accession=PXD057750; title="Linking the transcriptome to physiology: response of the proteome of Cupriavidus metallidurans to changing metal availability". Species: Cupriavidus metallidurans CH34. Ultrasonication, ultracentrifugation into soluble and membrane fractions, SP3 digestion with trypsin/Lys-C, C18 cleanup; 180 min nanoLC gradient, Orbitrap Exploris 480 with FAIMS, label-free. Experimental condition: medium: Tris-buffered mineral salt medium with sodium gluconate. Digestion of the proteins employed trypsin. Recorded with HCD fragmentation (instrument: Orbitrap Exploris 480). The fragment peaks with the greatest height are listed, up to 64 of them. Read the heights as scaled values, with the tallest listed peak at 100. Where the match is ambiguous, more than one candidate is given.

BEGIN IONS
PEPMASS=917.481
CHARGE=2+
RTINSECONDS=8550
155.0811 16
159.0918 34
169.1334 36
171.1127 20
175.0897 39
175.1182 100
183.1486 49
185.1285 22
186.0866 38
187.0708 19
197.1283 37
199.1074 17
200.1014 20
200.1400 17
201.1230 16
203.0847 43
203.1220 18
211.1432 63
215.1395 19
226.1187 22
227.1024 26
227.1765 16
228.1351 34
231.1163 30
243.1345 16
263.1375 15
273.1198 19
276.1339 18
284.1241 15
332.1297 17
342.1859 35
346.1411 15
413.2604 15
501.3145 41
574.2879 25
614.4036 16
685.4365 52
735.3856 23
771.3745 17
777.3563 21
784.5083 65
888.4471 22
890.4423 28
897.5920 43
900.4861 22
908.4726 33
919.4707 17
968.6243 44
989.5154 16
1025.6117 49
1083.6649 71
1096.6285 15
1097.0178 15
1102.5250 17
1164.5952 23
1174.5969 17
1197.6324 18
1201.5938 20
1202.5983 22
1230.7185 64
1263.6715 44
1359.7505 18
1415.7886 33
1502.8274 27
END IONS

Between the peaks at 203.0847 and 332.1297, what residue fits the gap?
Gap of 129.0450 observed, consistent with residue mass 129.0426 for glutamate (E).

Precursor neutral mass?
1832.947 Da, calculated as (m/z − 1.00728) × 2.

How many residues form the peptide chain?
A total of 18 residues.

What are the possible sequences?
- MAESGQFDALVALGAVVR: 99%

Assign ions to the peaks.
175.0897 -> a2; 175.1182 -> y1; 203.0847 -> b2; 228.1351 -> internal-GAV; 273.1198 -> internal-SGQ; 332.1297 -> b3; 501.3145 -> y5; 614.4036 -> y6; 685.4365 -> y7; 784.5083 -> y8; 897.5920 -> y9; 908.4726 -> p-H2O++; 968.6243 -> y10; 1083.6649 -> y11; 1230.7185 -> y12; 1415.7886 -> y14; 1502.8274 -> y15

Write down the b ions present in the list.
b2 and b3.